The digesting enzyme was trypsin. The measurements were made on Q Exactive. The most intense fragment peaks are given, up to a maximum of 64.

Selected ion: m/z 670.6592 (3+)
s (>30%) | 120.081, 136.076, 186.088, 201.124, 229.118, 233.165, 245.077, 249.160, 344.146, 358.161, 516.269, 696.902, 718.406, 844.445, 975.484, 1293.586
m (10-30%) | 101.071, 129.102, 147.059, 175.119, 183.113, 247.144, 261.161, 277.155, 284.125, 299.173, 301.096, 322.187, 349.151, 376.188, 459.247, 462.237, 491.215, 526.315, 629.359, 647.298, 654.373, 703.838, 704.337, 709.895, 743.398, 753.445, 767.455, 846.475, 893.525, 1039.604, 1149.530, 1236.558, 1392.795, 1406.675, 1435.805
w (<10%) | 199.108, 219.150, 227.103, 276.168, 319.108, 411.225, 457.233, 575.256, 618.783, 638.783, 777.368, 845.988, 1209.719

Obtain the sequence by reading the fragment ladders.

At charge 3+, a precursor m/z of 670.6592 gives a neutral mass of 2008.956 Da.

y series, C-terminal end first, starting from the mass of water plus a proton (19.018):
y1 175.119: +156.101 = R
y2 322.187: +147.068 = F
y3 459.247: +137.060 = H
y4 516.269: +57.022 = G
y5 629.359: +113.090 = L/I
y6 743.398: +114.039 = N
y7 844.445: +101.047 = T
y8 975.484: +131.039 = M
y9 1149.530: +174.046 = C(+71.04)
y10 1236.558: +87.028 = S
y11 1293.586: +57.028 = G
y12 1406.675: +113.089 = L/I
Gap between the last y ion and the whole peptide (MH+): 603.29 = unidentified residues

Start at 1.007 (a proton) and follow the b series from the N-terminus:
b2 229.118: +228.111 = maybe D + L/I, or E + V, or M + P; order not shown
b3 358.161: +129.043 = E
b4 457.233: +99.072 = V

b 457.233 plus y 1406.675 differs from the neutral mass plus two protons by 147.06 = F

Combined: <228.111>EVFLGSC[+71.0371]MTNLGHFR. These steps give only the mass of each gap. Leu and Ile weigh the same, so both are written L.

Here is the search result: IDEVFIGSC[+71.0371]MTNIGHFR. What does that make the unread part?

228.111 Da is ID, whose residues add up to 228.111.
The whole peptide comes to 2008.950 Da, against 2008.956 measured.

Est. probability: 0.99
Labelled peaks: 120.081 [imm F], 175.119 [y1], 201.124 [a2], 219.150 [int. VF-CO], 229.118 [b2], 233.165 [int. FI-CO], 245.077 [int. DE], 247.144 [int. VF], 261.161 [int. FI], 301.096 [int. GSC[+71.0371]-H2O], 319.108 [int. GSC[+71.0371]], 322.187 [y2], 344.146 [int. DEV], 358.161 [b3], 376.188 [int. EVF], 457.233 [b4], 459.247 [y3], 491.215 [int. DEVF], 516.269 [y4], 618.783 [y10++], 629.359 [y5], 638.783 [y11-NH3++], 647.298 [y11++], 703.838 [y12++], 704.337 [y12++ iso1], 743.398 [y6], 777.368 [y13++], 844.445 [y7], 975.484 [y8], 1149.530 [y9], 1236.558 [y10], 1293.586 [y11], 1406.675 [y12]